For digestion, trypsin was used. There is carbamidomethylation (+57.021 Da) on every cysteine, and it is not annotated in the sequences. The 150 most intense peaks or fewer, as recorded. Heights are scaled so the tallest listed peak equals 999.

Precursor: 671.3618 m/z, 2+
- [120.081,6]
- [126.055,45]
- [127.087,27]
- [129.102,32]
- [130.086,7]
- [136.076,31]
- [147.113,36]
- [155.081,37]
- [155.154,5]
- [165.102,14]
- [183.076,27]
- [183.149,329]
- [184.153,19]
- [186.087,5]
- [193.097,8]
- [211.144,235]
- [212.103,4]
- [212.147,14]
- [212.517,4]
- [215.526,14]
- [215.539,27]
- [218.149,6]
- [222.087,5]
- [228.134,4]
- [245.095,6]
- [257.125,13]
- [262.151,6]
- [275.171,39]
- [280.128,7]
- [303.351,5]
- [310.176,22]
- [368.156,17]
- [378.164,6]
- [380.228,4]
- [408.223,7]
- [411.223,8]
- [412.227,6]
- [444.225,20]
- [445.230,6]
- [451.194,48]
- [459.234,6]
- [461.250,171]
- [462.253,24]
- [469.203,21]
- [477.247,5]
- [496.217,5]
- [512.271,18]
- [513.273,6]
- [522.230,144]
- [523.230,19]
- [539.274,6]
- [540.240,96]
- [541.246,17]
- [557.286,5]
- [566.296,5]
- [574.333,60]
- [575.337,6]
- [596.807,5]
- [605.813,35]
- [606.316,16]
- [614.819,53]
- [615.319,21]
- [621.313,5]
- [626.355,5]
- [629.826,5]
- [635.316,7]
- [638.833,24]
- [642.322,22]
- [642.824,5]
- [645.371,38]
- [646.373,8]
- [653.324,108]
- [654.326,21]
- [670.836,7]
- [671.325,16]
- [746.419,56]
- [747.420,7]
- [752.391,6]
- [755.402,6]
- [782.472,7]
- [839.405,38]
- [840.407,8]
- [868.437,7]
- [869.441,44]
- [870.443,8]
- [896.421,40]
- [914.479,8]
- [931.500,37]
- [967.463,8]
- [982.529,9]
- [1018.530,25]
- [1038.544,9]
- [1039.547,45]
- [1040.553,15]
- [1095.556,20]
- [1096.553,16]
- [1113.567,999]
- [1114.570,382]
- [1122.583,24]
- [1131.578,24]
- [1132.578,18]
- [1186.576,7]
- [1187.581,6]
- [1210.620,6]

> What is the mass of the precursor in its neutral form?
Subtract 1.00728 from the m/z and multiply the result by 2: 1340.709 Da.

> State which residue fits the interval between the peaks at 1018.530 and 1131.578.
Observed difference: 113.048. Matching residue: proline (P) with oxidation. Residue mass: 113.048.

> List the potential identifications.
IPP[+15.9949]SGQTAIWGAK [very likely]

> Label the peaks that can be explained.
147.113 [y1+], 218.149 [y2+], 275.171 [y3+], 461.250 [y4+], 574.333 [y5+], 645.371 [y6+], 746.419 [y7+], 931.500 [y9+], 1018.530 [y10+], 1131.578 [y11+], 566.296 [y11++], 614.819 [y12++], 211.144 [b2+], 411.223 [b4+], 129.102 [y1-H2O+], 130.086 [y1-NH3+], 444.225 [y4-NH3+], 914.479 [y9-NH3+], 1113.567 [y11-H2O+], 557.286 [y11-H2O++], 1210.620 [y12-H2O+], 605.813 [y12-H2O++], 183.149 [a2+], 186.087 [int GQ], 184.153 [a2+ isotope], 212.147 [b2+ isotope], 445.230 [y4-NH3+ isotope], 462.253 [y4+ isotope], 575.337 [y5+ isotope], 606.316 [y12-H2O++ isotope], 615.319 [y12++ isotope], 646.373 [y6+ isotope], 747.420 [y7+ isotope], 1114.570 [y11-H2O+ isotope], 1132.578 [y11+ isotope]

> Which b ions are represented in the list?
b2 and b4.

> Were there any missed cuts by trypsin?
Missed cleavages: none.

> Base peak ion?
The ion y11-H2O+ accounts for m/z 1113.567: the last 11 residues (PSGQTAIWGAK), charge 1+ after loss of water.